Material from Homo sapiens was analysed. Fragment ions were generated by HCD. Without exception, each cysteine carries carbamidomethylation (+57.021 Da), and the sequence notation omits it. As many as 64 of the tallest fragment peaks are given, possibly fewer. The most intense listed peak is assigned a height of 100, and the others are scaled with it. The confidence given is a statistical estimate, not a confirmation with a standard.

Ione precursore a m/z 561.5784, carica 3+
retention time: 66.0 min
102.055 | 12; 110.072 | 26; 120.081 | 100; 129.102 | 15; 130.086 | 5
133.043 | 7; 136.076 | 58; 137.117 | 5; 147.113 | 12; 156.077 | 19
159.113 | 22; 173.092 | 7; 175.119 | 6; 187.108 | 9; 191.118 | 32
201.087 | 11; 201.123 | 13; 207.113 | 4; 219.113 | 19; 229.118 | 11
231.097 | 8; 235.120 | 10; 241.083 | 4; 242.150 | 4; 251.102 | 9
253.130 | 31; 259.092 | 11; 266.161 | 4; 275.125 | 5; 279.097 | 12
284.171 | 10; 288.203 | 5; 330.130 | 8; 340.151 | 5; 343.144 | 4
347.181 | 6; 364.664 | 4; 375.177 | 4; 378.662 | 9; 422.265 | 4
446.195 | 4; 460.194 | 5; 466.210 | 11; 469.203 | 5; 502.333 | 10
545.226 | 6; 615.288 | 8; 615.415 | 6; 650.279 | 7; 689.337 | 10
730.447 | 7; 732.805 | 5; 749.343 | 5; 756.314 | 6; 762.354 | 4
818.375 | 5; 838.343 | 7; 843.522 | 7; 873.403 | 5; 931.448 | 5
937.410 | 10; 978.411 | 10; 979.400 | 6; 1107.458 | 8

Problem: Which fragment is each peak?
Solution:
  102.06 imm. E
  110.07 imm. H
  120.08 imm. F
  129.10 y1-H2O+
  130.09 y1-NH3+
  133.04 imm. C(cam)
  147.11 y1+
  191.12 a2+
  219.11 b2+
  266.16 y2-H2O+
  284.17 y2+
  330.13 internal AEE
  545.23 y9-H2O++
  615.29 y5-NH3+
  689.34 y6+
  732.81 y12++
  818.38 y7+
  978.41 y8+
  1107.46 y9+

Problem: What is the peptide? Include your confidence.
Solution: FAEEVQ[+0.9840]CEGNSFHK, probability 98%

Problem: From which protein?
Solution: Cysteine and glycine-rich protein 1 (CSRP1, P21291), residues 19 to 32.

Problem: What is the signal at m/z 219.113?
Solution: The peak at m/z 219.113 is b2+: the first 2 residues (FA), charge 1+.

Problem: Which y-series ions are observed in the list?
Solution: y1, y2, y6, y7, y8, y9 and y12.

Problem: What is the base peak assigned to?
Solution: The peak at m/z 120.081 is imm. F: the immonium ion of phenylalanine.